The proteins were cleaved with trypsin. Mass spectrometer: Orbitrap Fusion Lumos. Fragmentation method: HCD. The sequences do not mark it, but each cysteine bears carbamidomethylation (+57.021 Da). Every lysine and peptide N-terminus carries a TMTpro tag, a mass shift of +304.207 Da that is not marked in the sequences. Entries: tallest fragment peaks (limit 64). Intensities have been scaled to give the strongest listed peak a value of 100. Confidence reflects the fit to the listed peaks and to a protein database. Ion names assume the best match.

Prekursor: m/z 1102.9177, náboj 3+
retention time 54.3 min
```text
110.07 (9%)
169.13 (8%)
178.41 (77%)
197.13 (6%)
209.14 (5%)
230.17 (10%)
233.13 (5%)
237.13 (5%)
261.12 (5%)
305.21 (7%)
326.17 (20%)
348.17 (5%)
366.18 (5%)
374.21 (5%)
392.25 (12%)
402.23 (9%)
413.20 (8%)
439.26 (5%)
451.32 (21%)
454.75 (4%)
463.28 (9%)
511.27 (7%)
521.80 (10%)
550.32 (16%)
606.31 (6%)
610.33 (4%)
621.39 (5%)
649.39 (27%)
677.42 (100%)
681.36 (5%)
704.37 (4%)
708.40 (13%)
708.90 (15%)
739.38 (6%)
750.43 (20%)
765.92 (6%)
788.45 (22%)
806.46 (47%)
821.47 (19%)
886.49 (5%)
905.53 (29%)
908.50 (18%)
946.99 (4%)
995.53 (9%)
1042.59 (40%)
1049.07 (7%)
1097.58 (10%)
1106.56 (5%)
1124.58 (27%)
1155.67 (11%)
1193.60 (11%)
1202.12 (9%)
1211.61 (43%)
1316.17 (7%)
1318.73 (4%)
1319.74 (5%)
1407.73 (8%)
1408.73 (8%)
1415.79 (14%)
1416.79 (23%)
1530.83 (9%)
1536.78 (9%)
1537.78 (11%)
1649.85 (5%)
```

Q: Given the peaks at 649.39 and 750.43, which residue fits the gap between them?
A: Gap: 101.04 | Match: threonine (T) | Residue mass: 101.05

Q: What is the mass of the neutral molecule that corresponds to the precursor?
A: The calculation (m/z − 1.00728) × 3 returns 3305.731 Da.

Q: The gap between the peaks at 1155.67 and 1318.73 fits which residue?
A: Measured gap 163.06 versus residue mass 163.06: a match to tyrosine (Y).

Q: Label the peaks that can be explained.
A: 451.32 = y1; 677.42 = y3; 806.46 = y4; 905.53 = y5; 1042.59 = y6; 521.80 = y6^2; 1155.67 = y7; 1318.73 = y8; 1415.79 = y9; 708.40 = y9^2; 392.25 = b1; 463.28 = b2; 550.32 = b3; 649.39 = b4; 750.43 = b5; 821.47 = b6; 908.50 = b7; 995.53 = b8; 1124.58 = b9; 1211.61 = b10; 1407.73 = b12; 1536.78 = b13; 1649.85 = b14; 788.45 = y4-H2O; 1106.56 = b9-H2O; 1193.60 = b10-H2O; 621.39 = a4; 169.13 = PV-CO internal; 197.13 = PV internal; 209.14 = HV-CO internal; 233.13 = PY-CO internal; 237.13 = HV internal; 261.12 = PY internal; 326.17 = PVE internal; 348.17 = HVE-H2O internal; 366.18 = HVE internal; 374.21 = PYL internal; 413.20 = ESPV internal; 439.26 = PVEI internal; 511.27 = PYLH internal; 610.33 = PYLHV internal; 681.36 = PVEIQN internal; 739.38 = PYLHVE internal; 110.07 = imm. H; 305.21 = tag ion; 708.90 = y9^2 iso1; 1319.74 = y8 iso1; 1408.73 = b12 iso1; 1416.79 = y9 iso1; 1537.78 = b13 iso1

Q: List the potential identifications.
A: SASVTASSESPVEIQNPYLHVEPEK [firm, 99%]

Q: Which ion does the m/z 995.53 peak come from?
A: m/z 995.53: b8, the first 8 residues (SASVTASS), charge 1+.

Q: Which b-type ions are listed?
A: b1, b2, b3, b4, b5, b6, b7, b8, b9, b10, b12, b13 and b14.

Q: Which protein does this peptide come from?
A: Apoptosis-stimulating of p53 protein 2 (TP53BP2, Q13625), residues 774 to 798.

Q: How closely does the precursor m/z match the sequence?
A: By calculation the m/z is 1102.9165, which means an error of +1.1 ppm.